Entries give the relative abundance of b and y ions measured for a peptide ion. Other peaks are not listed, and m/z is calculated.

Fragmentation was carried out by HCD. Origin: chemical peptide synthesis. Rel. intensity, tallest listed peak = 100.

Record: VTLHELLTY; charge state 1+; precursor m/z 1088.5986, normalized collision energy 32
201.123 ; intensité 1 (b2)
283.129 ; intensité 1 (y2)
314.207 ; intensité 1 (b3)
451.266 ; intensité 39 (b4)
580.309 ; intensité 100 (b5)
693.393 ; intensité 75 (b6)
775.398 ; intensité 9 (y6)
806.477 ; intensité 28 (b7)
888.483 ; intensité 1 (y7)
907.525 ; intensité 6 (b8)
989.530 ; intensité 1 (y8)

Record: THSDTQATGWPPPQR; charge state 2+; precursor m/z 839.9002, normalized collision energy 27
239.114 ; intensité 33 (b2)
326.146 ; intensité 7 (b3)
400.230 ; intensité 5 (y3)
497.283 ; intensité 20 (y4)
594.336 ; intensité 100 (y5)
741.316 ; intensité 9 (b7)
837.437 ; intensité 9 (y7)
899.385 ; intensité 7 (b9)
938.484 ; intensité 9 (y8)
1009.521 ; intensité 6 (y9)
1085.465 ; intensité 55 (b10)
1353.655 ; intensité 6 (y12)
1440.687 ; intensité 39 (y13)

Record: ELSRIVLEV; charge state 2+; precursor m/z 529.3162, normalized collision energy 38
118.086 ; intensité 100 (y1)
486.267 ; intensité 31 (b4)
698.420 ; intensité 67 (b6)
811.504 ; intensité 46 (b7)
815.499 ; intensité 39 (y7)
940.546 ; intensité 50 (b8)

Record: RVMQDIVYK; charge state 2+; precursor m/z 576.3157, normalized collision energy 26
147.113 ; intensité 26 (y1)
256.177 ; intensité 1 (b2)
258.142 ; intensité 1 (b4 2+)
310.176 ; intensité 58 (y2)
315.655 ; intensité 2 (b5 2+)
372.197 ; intensité 6 (b6 2+)
387.217 ; intensité 2 (b3)
409.245 ; intensité 10 (y3)
421.731 ; intensité 4 (b7 2+)
503.263 ; intensité 1 (b8 2+)
515.276 ; intensité 1 (b4)
522.329 ; intensité 22 (y4)
630.303 ; intensité 49 (b5)
637.356 ; intensité 1 (y5)
743.387 ; intensité 37 (b6)
765.414 ; intensité 1 (y6)
842.455 ; intensité 100 (b7)
896.455 ; intensité 1 (y7)
995.523 ; intensité 2 (y8)
1005.519 ; intensité 39 (b8)

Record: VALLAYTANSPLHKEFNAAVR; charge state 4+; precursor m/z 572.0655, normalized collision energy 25
171.113 ; intensité 64 (b2)
175.119 ; intensité 5 (y1)
284.197 ; intensité 55 (b3)
397.281 ; intensité 11 (b4)
416.262 ; intensité 3 (y4)
427.907 ; intensité 5 (y11 3+)
467.759 ; intensité 4 (y8 2+)
468.318 ; intensité 7 (b5)
518.611 ; intensité 12 (y14 3+)
530.305 ; intensité 5 (y5)
536.288 ; intensité 13 (y9 2+)
552.294 ; intensité 34 (y15 3+)
592.830 ; intensité 4 (y10 2+)
606.648 ; intensité 70 (y16 3+)
630.327 ; intensité 100 (y17 3+)
641.357 ; intensité 21 (y11 2+)
668.022 ; intensité 59 (y18 3+)
671.358 ; intensité 7 (b19 3+)
677.373 ; intensité 6 (y6)
684.873 ; intensité 19 (y12 2+)
705.716 ; intensité 43 (y19 3+)
729.395 ; intensité 19 (y20 3+)
741.894 ; intensité 28 (y13 2+)
777.413 ; intensité 37 (y14 2+)
827.937 ; intensité 62 (y15 2+)
909.468 ; intensité 34 (y16 2+)
944.987 ; intensité 35 (y17 2+)
1001.529 ; intensité 4 (y18 2+)

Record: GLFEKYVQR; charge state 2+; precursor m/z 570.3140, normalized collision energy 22
171.113 ; intensité 4 (b2)
175.119 ; intensité 15 (y1)
303.178 ; intensité 9 (y2)
318.181 ; intensité 18 (b3)
347.206 ; intensité 2 (y5 2+)
402.246 ; intensité 15 (y3)
411.727 ; intensité 8 (y6 2+)
419.229 ; intensité 7 (b7 2+)
447.224 ; intensité 25 (b4)
485.261 ; intensité 100 (y7 2+)
541.803 ; intensité 9 (y8 2+)
565.309 ; intensité 75 (y4)
575.319 ; intensité 13 (b5)
693.404 ; intensité 37 (y5)
738.382 ; intensité 8 (b6)
822.447 ; intensité 26 (y6)
837.451 ; intensité 7 (b7)
965.509 ; intensité 9 (b8)
969.515 ; intensité 18 (y7)

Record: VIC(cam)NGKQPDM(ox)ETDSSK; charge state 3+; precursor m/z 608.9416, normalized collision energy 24
147.113 ; intensité 1 (y1)
213.160 ; intensité 16 (b2)
234.145 ; intensité 1 (y2)
321.177 ; intensité 2 (y3)
373.190 ; intensité 6 (b3)
400.708 ; intensité 1 (b7 2+)
407.168 ; intensité 1 (y7 2+)
436.204 ; intensité 1 (y4)
487.233 ; intensité 1 (b4)
506.748 ; intensité 1 (b9 2+)
513.208 ; intensité 8 (y9 2+)
537.251 ; intensité 1 (y5)
544.255 ; intensité 1 (b5)
577.237 ; intensité 1 (y10 2+)
641.285 ; intensité 2 (y11 2+)
666.294 ; intensité 1 (y6)
669.796 ; intensité 9 (y12 2+)
672.350 ; intensité 1 (b6)
695.310 ; intensité 1 (b12 2+)
726.817 ; intensité 21 (y13 2+)
752.824 ; intensité 1 (b13 2+)
800.408 ; intensité 2 (b7)
806.833 ; intensité 100 (y14 2+)
813.329 ; intensité 2 (y7)
863.375 ; intensité 5 (y15 2+)
928.356 ; intensité 1 (y8)
1012.488 ; intensité 1 (b9)
1025.409 ; intensité 5 (y9)
1153.468 ; intensité 1 (y10)

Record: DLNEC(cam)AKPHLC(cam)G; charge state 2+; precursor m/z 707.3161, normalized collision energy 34
229.118 ; intensité 39 (b2)
236.070 ; intensité 51 (y2)
343.161 ; intensité 20 (b3)
349.154 ; intensité 20 (y3)
391.703 ; intensité 1 (y7 2+)
471.718 ; intensité 9 (y8 2+)
472.204 ; intensité 19 (b4)
486.213 ; intensité 20 (y4)
533.243 ; intensité 14 (b9 2+)
536.239 ; intensité 7 (y9 2+)
583.266 ; intensité 100 (y5)
589.785 ; intensité 2 (b10 2+)
593.261 ; intensité 16 (y10 2+)
649.803 ; intensité 5 (y11 2+)
669.800 ; intensité 3 (b11 2+)
703.272 ; intensité 4 (b6)
711.361 ; intensité 17 (y6)
782.398 ; intensité 17 (y7)
831.367 ; intensité 2 (b7)
928.419 ; intensité 2 (b8)
942.428 ; intensité 25 (y8)
1065.478 ; intensité 9 (b9)
1071.471 ; intensité 14 (y9)
1178.562 ; intensité 3 (b10)
1185.514 ; intensité 13 (y10)

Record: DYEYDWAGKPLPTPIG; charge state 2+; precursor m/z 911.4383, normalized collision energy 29
189.123 ; intensité 6 (y2)
279.098 ; intensité 51 (b2)
286.176 ; intensité 100 (y3)
387.224 ; intensité 5 (y4)
408.140 ; intensité 60 (b3)
484.277 ; intensité 32 (y5)
571.203 ; intensité 9 (b4)
597.361 ; intensité 2 (y6)
686.230 ; intensité 12 (b5)
694.413 ; intensité 27 (y7)
822.508 ; intensité 8 (y8)
872.310 ; intensité 13 (b6)
879.530 ; intensité 49 (y9)
943.347 ; intensité 16 (b7)
950.567 ; intensité 40 (y10)
1000.368 ; intensité 4 (b8)
1128.463 ; intensité 2 (b9)
1136.646 ; intensité 24 (y11)
1225.516 ; intensité 2 (b10)
1251.673 ; intensité 23 (y12)
1338.600 ; intensité 12 (b11)
1414.737 ; intensité 15 (y13)
1536.701 ; intensité 9 (b13)
1543.779 ; intensité 2 (y14)

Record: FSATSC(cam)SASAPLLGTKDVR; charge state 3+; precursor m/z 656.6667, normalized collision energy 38
175.119 ; intensité 14 (y1)
235.108 ; intensité 17 (b2)
274.187 ; intensité 100 (y2)
338.193 ; intensité 1 (y6 2+)
389.214 ; intensité 3 (y3)
394.735 ; intensité 5 (y7 2+)
407.193 ; intensité 3 (b4)
451.277 ; intensité 3 (y8 2+)
499.803 ; intensité 17 (y9 2+)
517.309 ; intensité 3 (y4)
535.322 ; intensité 3 (y10 2+)
578.838 ; intensité 3 (y11 2+)
614.356 ; intensité 3 (y12 2+)
618.357 ; intensité 5 (y5)
657.872 ; intensité 4 (y13 2+)
675.378 ; intensité 42 (y6)
737.888 ; intensité 1 (y14 2+)
788.462 ; intensité 21 (y7)
901.547 ; intensité 11 (y8)
998.599 ; intensité 76 (y9)
1069.636 ; intensité 15 (y10)
1156.668 ; intensité 18 (y11)
1227.706 ; intensité 8 (y12)
1314.738 ; intensité 7 (y13)
1474.768 ; intensité 1 (y14)

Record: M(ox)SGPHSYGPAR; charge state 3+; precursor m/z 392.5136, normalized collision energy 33
172.108 ; intensité 49 (y3 2+)
175.119 ; intensité 43 (y1)
200.619 ; intensité 13 (y4 2+)
235.075 ; intensité 7 (b2)
246.156 ; intensité 36 (y2)
343.209 ; intensité 62 (y3)
394.196 ; intensité 27 (y7 2+)
400.230 ; intensité 100 (y4)
442.722 ; intensité 17 (y8 2+)
471.233 ; intensité 21 (y9 2+)
514.749 ; intensité 27 (y10 2+)
563.294 ; intensité 48 (y5)
650.326 ; intensité 95 (y6)
787.385 ; intensité 24 (y7)

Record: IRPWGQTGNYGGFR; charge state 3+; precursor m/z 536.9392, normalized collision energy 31
175.119 ; intensité 25 (y1)
270.192 ; intensité 31 (b2)
300.150 ; intensité 6 (y5 2+)
305.677 ; intensité 5 (b5 2+)
322.187 ; intensité 7 (y2)
369.706 ; intensité 12 (b6 2+)
379.209 ; intensité 21 (y3)
420.230 ; intensité 12 (b7 2+)
436.230 ; intensité 100 (y4)
448.741 ; intensité 6 (b8 2+)
505.762 ; intensité 7 (b9 2+)
553.325 ; intensité 22 (b4)
587.294 ; intensité 6 (b10 2+)
599.294 ; intensité 56 (y5)
610.346 ; intensité 29 (b5)
644.315 ; intensité 8 (b12 2+)
670.313 ; intensité 9 (y12 2+)
713.337 ; intensité 35 (y6)
738.405 ; intensité 41 (b6)
748.363 ; intensité 18 (y13 2+)
770.358 ; intensité 40 (y7)
839.452 ; intensité 7 (b7)
871.406 ; intensité 25 (y8)
896.474 ; intensité 11 (b8)
1010.517 ; intensité 15 (b9)
1056.486 ; intensité 5 (y10)

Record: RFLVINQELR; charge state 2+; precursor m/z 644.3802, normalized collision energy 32
175.119 ; intensité 49 (y1)
288.203 ; intensité 100 (y2)
304.177 ; intensité 3 (b2)
315.210 ; intensité 1 (b5 2+)
372.232 ; intensité 5 (b6 2+)
417.261 ; intensité 5 (b3)
436.253 ; intensité 4 (y7 2+)
436.261 ; intensité 4 (b7 2+)
500.782 ; intensité 4 (b8 2+)
516.329 ; intensité 18 (b4)
545.304 ; intensité 3 (y4)
629.413 ; intensité 21 (b5)
659.347 ; intensité 7 (y5)
743.456 ; intensité 12 (b6)
772.431 ; intensité 14 (y6)
871.500 ; intensité 23 (y7)
871.515 ; intensité 23 (b7)
984.584 ; intensité 18 (y8)
1000.557 ; intensité 66 (b8)
1113.641 ; intensité 17 (b9)
1131.652 ; intensité 34 (y9)

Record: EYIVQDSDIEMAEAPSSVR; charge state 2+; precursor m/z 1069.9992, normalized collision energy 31
175.119 ; intensité 10 (y1)
274.187 ; intensité 4 (y2)
293.113 ; intensité 100 (b2)
361.219 ; intensité 4 (y3)
406.197 ; intensité 49 (b3)
448.251 ; intensité 3 (y4)
505.266 ; intensité 9 (b4)
545.304 ; intensité 76 (y5)
616.341 ; intensité 60 (y6)
633.324 ; intensité 3 (b5)
745.384 ; intensité 27 (y7)
748.351 ; intensité 2 (b6)
816.421 ; intensité 36 (y8)
947.461 ; intensité 40 (y9)
950.410 ; intensité 5 (b8)
1063.494 ; intensité 2 (b9)
1076.504 ; intensité 55 (y10)
1189.588 ; intensité 32 (y11)
1192.537 ; intensité 2 (b10)
1304.615 ; intensité 17 (y12)
1391.647 ; intensité 34 (y13)
1506.674 ; intensité 47 (y14)
1634.733 ; intensité 34 (y15)
1733.801 ; intensité 20 (y16)
1846.885 ; intensité 2 (y17)